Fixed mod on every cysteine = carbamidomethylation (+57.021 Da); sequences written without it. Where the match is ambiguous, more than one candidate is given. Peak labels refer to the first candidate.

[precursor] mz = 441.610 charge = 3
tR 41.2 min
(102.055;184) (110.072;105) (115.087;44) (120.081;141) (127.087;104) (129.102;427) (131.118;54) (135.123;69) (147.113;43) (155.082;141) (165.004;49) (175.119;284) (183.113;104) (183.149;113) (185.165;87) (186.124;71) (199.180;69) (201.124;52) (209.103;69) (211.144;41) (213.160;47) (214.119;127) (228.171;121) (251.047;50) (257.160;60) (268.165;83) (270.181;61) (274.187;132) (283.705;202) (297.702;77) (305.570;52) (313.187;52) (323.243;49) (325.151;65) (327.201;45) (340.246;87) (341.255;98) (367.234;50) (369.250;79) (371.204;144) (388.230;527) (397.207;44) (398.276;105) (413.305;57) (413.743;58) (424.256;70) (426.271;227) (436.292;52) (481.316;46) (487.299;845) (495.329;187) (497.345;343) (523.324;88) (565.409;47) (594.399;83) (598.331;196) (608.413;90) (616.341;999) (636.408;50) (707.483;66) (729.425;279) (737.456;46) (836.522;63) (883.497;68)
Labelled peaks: 175.119 y1; 274.187 y2; 388.230 y3; 487.299 y4; 616.341 y5; 729.425 y6; 413.743 y7(2+); 883.497 y8; 228.171 b2; 341.255 b3; 497.345 b5; 594.399 b6; 297.702 b6(2+); 707.483 b7; 836.522 b8; 257.160 y2-NH3; 371.204 y3-NH3; 598.331 y5-H2O; 211.144 b2-NH3; 323.243 b3-H2O; 127.087 internal-GP-CO; 155.082 internal-GP; 185.165 internal-IV-CO; 186.124 internal-VN-CO; 213.160 internal-IV; 214.119 internal-VN; 268.165 internal-GPL; 270.181 internal-IVG; 313.187 internal-VNV; 367.234 internal-IVGP; 397.207 internal-GPLE; 398.276 internal-KIVG; 102.055 imm E
Peptide matches:
1) VKIVGPLEVNVR (prob. 98%)
Chemical formula: C60H107N17O16
Theoretical neutral mass: 1321.8082 Da
Matched intensity: 66%
Backbone bonds with an ion: 10 of 11
Organism: Mus musculus
Observed mass: 1321.808 Da
Residues whose order the peaks leave open: V1-K2

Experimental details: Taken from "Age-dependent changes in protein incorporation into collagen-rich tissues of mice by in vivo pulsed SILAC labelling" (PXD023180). Origin (species): Mus musculus. Proteolytic enzyme: trypsin. Fragmentation mode: HCD.